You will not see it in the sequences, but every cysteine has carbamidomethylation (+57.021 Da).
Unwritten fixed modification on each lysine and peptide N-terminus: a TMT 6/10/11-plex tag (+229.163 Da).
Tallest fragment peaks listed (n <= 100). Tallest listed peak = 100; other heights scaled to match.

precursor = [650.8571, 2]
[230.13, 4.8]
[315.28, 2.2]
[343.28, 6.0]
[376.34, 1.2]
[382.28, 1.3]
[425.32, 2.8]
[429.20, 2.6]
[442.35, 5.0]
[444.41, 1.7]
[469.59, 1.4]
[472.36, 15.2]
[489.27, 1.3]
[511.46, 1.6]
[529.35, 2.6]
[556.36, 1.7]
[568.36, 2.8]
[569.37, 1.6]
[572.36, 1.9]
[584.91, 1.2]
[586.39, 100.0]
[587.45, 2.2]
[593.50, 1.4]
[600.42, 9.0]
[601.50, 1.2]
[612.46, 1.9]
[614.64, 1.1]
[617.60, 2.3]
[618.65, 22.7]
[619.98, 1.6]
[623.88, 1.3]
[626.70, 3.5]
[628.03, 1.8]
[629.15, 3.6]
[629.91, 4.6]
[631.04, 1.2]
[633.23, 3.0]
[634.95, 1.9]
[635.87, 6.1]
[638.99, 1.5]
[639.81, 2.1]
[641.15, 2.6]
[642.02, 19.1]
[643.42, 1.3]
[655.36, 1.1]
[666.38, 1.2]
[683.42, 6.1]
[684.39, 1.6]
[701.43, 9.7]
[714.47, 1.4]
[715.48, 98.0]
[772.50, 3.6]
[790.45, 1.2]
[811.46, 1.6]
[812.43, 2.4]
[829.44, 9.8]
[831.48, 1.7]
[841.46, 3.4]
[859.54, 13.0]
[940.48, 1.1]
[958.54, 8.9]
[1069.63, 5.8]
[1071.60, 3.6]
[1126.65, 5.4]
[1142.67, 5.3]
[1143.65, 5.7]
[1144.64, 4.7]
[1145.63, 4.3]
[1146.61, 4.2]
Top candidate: LEQN(deam)GSPLGR
Match probability: 99%
Calculated mass: 1299.6986 Da
Share of listed intensity explained: 73%
Bond coverage: 8 of 9
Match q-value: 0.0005
Source protein: DNA-binding protein SATB1 (SATB1, Q01826)
Location: 33-42
Taxon: Homo sapiens
Order not shown by the fragments: P7-L8
Labelled peaks: a1 (315.28), b1 (343.28), y4-NH3 (425.32), y4 (442.35), b2 (472.36), y5 (529.35), y6-H2O (568.36), y6 (586.39), y6 13C (587.45), b3 (600.42), b3 13C (601.50), parent-H2O^2 (642.02), y7-H2O (683.42), y7 (701.43), b4 (715.48), b5 (772.50), y8-NH3 (812.43), y8 (829.44), b6-H2O (841.46), b6 (859.54), y9 (958.54), b8 (1069.63), b9 (1126.65)

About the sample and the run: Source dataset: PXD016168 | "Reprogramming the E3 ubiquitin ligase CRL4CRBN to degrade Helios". Sample from Homo sapiens. Recorded for this sample: run type: fraction series; strain: Jurkat; material: cells; health: T-cell acute lymphoblastic leukemia cell line; time: 4 hours; tmt channels: vehicle (DMSO) x3, ALV1 1 µM, ALV2 1 µM; fraction: 15. Enzyme used for proteolysis: trypsin. Instrument: Orbitrap Fusion Lumos, CID. MS2 resolution: low (0.5 m/z tolerance).